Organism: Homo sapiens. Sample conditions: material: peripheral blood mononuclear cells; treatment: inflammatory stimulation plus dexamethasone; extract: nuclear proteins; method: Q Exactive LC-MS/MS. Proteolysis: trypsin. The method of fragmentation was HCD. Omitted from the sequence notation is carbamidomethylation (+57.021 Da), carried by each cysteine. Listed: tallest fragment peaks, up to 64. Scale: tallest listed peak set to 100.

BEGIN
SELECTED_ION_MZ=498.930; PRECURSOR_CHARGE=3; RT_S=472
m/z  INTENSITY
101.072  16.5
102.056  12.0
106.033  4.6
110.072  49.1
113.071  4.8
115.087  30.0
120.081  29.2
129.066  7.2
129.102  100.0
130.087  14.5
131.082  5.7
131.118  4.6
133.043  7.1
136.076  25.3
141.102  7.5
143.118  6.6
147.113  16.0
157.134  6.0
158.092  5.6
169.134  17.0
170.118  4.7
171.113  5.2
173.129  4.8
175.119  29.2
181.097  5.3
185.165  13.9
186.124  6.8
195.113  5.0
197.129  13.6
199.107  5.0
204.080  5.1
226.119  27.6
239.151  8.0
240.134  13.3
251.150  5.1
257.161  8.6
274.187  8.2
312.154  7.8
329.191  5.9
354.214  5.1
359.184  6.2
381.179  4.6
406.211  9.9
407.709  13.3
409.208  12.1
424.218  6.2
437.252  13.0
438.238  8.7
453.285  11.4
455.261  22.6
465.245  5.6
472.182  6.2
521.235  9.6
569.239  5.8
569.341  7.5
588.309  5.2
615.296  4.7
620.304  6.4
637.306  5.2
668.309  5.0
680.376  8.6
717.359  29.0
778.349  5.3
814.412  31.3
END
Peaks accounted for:
- y1, 147.113
- y3, 406.211
- y4, 521.235
- y5, 620.304
- y6, 717.359
- y6++, 359.184
- y7, 814.412
- y7++, 407.709
- b2, 257.161
- b3, 354.214
- b4, 455.261
- b6, 680.376
- y1-H2O, 129.102
- y1-NH3, 130.087
- b2-H2O, 239.151
- b2-NH3, 240.134
- b4-H2O, 437.252
- b4-NH3, 438.238
- PVD internal, 312.154
- PPVD internal, 409.208
- QPTP internal, 424.218
- PPVDC internal, 569.239
- PPVDCV internal, 668.309
- imm. Q, 101.072
- imm. C(cam), 133.043
Best match: KQPTPQPPVDCVK via the M+1 peak [90%]
Formula: C65H108N18O20S; Bonds covered: 9 of 12; Source protein: Loricrin (LORICRIN, P23490); Order not shown by the fragments: K1-Q2, P5-Q6, C11-V12